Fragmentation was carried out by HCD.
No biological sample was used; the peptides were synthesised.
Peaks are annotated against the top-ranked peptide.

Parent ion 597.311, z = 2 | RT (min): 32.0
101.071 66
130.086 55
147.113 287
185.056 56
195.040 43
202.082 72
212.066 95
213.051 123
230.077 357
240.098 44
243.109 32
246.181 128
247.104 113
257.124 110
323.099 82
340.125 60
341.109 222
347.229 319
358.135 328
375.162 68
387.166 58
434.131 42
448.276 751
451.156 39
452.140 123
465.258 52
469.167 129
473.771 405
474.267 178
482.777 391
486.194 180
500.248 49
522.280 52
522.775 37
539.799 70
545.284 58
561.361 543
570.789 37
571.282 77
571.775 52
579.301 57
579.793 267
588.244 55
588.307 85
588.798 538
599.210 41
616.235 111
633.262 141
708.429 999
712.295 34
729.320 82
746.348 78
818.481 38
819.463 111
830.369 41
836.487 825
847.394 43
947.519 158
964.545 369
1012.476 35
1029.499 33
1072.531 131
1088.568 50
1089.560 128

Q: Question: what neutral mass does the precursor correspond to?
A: Neutral mass = 2 × (m/z − 1.00728) = 1192.607 Da.

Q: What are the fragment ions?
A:
- 147.113: y(1)+ +K
- 246.181: y(2)+ +V
- 347.229: y(3)+ +T
- 448.276: y(4)+ +T
- 561.361: y(5)+ +L
- 708.429: y(6)+ +F
- 836.487: y(7)+ +Q
- 964.545: y(8)+ +Q
- 482.777: y(8)++
- 539.799: y(9)++ +N
- 230.077: b(2)+ +DN
- 358.135: b(3)+ +Q
- 486.194: b(4)+ +Q
- 633.262: b(5)+ +F
- 746.348: b(6)+ +L
- 847.394: b(7)+ +T
- 130.086: y(1)-NH3+
- 818.481: y(7)-H2O+
- 819.463: y(7)-NH3+
- 947.519: y(8)-NH3+
- 473.771: y(8)-H2O++
- 474.267: y(8)-NH3++
- 212.066: b(2)-H2O+
- 213.051: b(2)-NH3+
- 340.125: b(3)-H2O+
- 341.109: b(3)-NH3+
- 469.167: b(4)-NH3+
- 616.235: b(5)-NH3+
- 729.320: b(6)-NH3+
- 830.369: b(7)-NH3+
- 1029.499: b(9)-H2O+
- 202.082: a(2)+
- 588.307: precursor-H2O++
- 588.798: precursor-NH3++
- 243.109: int(NQ)
- 257.124: int(QQ)
- 101.071: imm Q

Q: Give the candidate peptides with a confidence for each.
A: DNQQFLTTVK 99%

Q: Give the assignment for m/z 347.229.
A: The signal at m/z 347.229 corresponds to y(3)+, namely the last 3 residues (TVK), charge 1+.

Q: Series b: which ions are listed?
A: b2, b3, b4, b5, b6 and b7.

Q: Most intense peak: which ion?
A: m/z 708.429 is due to y(6)+, that is, the last 6 residues (FLTTVK), charge 1+.

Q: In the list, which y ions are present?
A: y1, y2, y3, y4, y5, y6, y7, y8 and y9.